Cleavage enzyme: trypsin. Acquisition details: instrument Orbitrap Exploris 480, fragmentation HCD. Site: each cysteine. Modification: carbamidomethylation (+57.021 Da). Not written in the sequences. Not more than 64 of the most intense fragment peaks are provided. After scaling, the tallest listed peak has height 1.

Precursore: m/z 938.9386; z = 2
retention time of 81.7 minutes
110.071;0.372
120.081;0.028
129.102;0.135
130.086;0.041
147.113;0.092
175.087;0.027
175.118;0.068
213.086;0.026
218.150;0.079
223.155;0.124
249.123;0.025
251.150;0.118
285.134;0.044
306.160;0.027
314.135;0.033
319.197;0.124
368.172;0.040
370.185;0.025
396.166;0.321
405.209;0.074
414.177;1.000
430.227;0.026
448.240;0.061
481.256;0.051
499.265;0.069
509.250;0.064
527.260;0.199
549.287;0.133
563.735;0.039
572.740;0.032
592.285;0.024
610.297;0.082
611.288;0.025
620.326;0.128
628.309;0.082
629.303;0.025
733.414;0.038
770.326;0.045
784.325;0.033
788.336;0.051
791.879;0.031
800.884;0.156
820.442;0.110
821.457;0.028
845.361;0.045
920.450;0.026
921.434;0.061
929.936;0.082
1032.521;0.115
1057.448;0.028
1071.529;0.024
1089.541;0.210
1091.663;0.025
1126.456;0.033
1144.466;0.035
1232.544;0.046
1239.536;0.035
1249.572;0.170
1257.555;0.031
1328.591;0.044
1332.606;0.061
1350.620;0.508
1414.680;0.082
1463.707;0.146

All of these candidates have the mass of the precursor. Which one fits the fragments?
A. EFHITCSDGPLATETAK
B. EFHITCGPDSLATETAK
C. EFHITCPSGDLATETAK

Best fit: B
Matching b and y ions: 20 for A, 24 for B and 20 for C.

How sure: near certain, 99%
Fragment ions: b3 (414.177) | y13 (1350.620) | immonium H (110.071) | b3-H2O (396.166) | y11 (1089.541) | b4 (527.260) | y12 (1249.572) | y15++ (800.884) | y14 (1463.707) | y1-H2O (129.102) | y5 (549.287) | y6 (620.326) | y3 (319.197) | int(HI-CO) (223.155) | int(HI) (251.150) | y10 (1032.521) | y8 (820.442) | y1 (147.113) | b5-H2O (610.297) | b5 (628.309) | p-H2O++ (929.936) | y2 (218.150) | a4 (499.265) | b4-H2O (509.250) | y13-H2O (1332.606) | y4 (448.240) | b6 (788.336) | y12-NH3 (1232.544) | b6-H2O (770.326) | b7 (845.361) | b12 (1328.591) | int(FH) (285.134) | y1-NH3 (130.086) | b10-H2O++ (563.735) | y7 (733.414) | b11-H2O (1239.536) | b10 (1144.466) | b10-H2O (1126.456) | b10++ (572.740) | y15-H2O++ (791.879) | b11 (1257.555) | b9 (1057.448) | immonium F (120.081) | y4-H2O (430.227) | int(PD) (213.086) | a2 (249.123) | y11-H2O (1071.529)